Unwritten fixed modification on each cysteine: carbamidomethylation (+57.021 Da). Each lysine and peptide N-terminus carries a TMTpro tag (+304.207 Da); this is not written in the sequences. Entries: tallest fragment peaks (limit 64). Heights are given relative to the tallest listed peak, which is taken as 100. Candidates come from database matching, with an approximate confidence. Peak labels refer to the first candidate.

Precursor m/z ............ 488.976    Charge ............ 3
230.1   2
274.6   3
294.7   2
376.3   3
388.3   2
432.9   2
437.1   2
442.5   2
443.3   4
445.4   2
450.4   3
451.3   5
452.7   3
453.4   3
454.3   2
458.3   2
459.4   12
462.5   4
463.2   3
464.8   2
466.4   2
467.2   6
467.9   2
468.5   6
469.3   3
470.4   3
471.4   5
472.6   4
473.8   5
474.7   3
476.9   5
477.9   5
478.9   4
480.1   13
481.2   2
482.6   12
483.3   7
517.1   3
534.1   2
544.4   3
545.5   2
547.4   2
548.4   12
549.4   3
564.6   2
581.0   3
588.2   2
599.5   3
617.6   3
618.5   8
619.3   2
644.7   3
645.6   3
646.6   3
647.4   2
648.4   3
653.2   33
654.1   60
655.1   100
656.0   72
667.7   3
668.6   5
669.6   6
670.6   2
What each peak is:
- 451.3: y1+
- 548.4: y2+
- 376.3: b1+
- 463.2: b2+
- 648.4: b4+
- 459.4: b6++
- 549.4: y2+ isotope
Best match: ASANLRPK
Assignment confidence: 90%
PTMs: only the fixed ones
Theoretical neutral mass: 1463.9069 Da
Bonds covered: 5 of 7
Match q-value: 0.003
Protein: General transcription factor 3C polypeptide 1 (GTF3C1, Q12789)
Location: 500-507

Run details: Organism of origin: Homo sapiens. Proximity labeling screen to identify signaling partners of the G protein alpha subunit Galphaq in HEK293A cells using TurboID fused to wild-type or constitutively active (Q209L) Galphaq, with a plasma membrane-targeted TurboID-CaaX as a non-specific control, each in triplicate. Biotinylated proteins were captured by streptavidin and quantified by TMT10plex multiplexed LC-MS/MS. The sample: strain: HEK293A; material: cells; extract: streptavidin pulldown of biotinylated proteins; multiplexed conditions: Galphaq(Q209L)-TurboID, Galphaq(wild type)-TurboID, TurboID-CaaX control. Cleaved with trypsin. Instrument: Orbitrap Fusion; fragmentation: CID. Fragment masses are of low resolution, good to about 0.5 m/z.